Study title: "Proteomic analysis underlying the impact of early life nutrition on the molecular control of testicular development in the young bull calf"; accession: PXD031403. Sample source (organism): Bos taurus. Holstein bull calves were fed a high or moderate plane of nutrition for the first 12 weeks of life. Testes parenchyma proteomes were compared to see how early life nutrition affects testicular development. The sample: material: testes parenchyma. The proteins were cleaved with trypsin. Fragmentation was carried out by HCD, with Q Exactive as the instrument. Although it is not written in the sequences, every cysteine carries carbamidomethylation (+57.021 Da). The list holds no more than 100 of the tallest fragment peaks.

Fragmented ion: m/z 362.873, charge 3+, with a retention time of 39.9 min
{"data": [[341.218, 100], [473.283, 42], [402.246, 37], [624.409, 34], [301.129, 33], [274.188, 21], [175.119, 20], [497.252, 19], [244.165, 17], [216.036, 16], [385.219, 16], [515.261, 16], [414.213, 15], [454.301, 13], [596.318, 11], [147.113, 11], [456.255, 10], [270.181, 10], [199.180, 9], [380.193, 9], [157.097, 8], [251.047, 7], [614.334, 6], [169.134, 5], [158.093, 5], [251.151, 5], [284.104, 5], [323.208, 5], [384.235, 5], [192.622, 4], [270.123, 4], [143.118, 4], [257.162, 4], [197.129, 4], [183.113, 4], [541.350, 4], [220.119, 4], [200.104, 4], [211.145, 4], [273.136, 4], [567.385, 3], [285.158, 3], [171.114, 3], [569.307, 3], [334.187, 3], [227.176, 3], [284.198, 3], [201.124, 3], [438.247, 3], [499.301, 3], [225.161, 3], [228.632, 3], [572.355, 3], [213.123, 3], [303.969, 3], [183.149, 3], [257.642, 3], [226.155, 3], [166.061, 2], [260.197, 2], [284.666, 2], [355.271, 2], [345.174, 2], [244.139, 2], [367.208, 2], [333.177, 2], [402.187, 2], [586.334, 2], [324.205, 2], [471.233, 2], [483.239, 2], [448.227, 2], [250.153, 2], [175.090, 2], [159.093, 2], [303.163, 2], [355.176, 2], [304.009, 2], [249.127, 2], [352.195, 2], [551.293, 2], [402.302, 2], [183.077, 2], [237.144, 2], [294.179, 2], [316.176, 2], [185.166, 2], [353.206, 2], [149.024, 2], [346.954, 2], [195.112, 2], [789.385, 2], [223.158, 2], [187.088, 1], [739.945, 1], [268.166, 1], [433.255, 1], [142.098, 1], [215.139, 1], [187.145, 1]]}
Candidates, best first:
- YHLTVAQVR	99%
Theoretical neutral mass: 1085.5982 Da
Explained intensity: 41%
Organism: Bos taurus
Peak assignments: 158.09 y1-NH3; 175.12 y1; 228.63 y4-NH3++; 237.14 y4++; 249.13 b4-H2O++; 257.16 y2-NH3; 273.14 a2; 274.19 y2; 301.13 b2; 334.19 HLT-H2O internal; 352.20 HLT internal; 384.24 y3-H2O; 385.22 y3-NH3; 402.25 y3; 414.21 b3; 456.26 y4-NH3; 473.28 y4; 497.25 b4-H2O; 515.26 b4; 572.36 y5; 586.33 a5; 596.32 b5-H2O; 614.33 b5
Apparently also in the isolation window: VGIIPPK, charge 2, m/z 362.24; its peaks: 147.11 y1; 157.10 b2; 244.17 y2; 270.18 b3; 341.22 y3; 454.30 y4; 567.39 y5; 624.41 y6